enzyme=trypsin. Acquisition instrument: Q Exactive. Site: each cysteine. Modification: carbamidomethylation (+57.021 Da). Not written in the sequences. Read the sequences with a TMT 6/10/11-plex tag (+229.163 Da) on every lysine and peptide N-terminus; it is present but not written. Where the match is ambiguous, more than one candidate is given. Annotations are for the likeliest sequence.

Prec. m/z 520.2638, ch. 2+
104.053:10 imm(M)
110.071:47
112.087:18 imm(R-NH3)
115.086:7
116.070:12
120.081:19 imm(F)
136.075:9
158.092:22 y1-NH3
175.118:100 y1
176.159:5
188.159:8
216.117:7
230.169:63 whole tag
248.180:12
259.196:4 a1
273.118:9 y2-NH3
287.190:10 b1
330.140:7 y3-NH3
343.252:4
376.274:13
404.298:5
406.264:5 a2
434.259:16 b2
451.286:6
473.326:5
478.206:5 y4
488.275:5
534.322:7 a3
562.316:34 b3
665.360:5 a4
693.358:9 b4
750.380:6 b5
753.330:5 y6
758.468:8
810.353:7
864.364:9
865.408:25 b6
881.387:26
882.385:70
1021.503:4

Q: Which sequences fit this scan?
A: GFQMGDR - 0.99

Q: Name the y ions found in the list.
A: y1, y4 and y6.

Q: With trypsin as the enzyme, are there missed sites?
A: Zero.